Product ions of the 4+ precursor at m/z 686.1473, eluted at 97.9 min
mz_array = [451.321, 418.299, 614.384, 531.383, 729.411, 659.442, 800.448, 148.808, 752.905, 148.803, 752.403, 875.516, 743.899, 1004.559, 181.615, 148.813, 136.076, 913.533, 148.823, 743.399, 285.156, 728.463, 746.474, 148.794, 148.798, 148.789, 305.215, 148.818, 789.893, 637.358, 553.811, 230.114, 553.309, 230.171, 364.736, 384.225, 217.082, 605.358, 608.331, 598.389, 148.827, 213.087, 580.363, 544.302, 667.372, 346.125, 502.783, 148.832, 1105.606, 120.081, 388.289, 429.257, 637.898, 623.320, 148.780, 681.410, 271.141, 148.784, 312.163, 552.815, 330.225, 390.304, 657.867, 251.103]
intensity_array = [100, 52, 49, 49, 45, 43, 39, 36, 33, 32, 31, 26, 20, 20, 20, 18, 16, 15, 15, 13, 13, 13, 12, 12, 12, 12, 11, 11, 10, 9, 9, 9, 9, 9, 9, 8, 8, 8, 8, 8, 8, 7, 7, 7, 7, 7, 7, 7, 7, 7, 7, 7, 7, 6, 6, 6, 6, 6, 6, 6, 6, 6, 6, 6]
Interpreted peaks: 451.32 = y1+, 614.38 = y2+, 729.41 = y3+, 800.45 = y4+, 913.53 = y5+, 418.30 = b1+, 531.38 = b2+, 659.44 = b3+, 746.47 = b4+, 875.52 = b5+, 1004.56 = b6+, 1105.61 = b7+, 728.46 = b4-H2O+, 390.30 = a1+, 217.08 = int. SE, 230.11 = int. TQ, 271.14 = int. VNG, 285.16 = int. NGI, 346.13 = int. SEE, 384.23 = int. VNGI, 136.08 = imm(Y), 305.22 = tag ion
Candidate sequences:
  (+304.21)-LIQSEETQVNGIVILADYK(+304.21) (confident, 99%)
Theoretical neutral mass: 2740.5508 Da | Mass error: +3.4 ppm | Cleavages seen: 12 of 18 | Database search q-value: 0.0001 | Protein match: Alpha-tocopherol transfer protein-like (Ttpal, Q9D3D0) | Species: Mus musculus | Measured neutral mass: 2740.560 Da | Residues whose order the peaks leave open: Q8-I14

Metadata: Taxonomy: Mus musculus. The sample: strain: C57BL/6J; material: substantia nigra; extract: phosphopeptide enrichment (Fe-NTA); method: TMTpro multiplex, Orbitrap LC-MS/MS; mixed conditions: alpha-synuclein monomer or preformed fibril injection, normoxia (21% oxygen) or hypoxia (11% oxygen). The peptides result from digestion with trypsin. Fragmentation: HCD.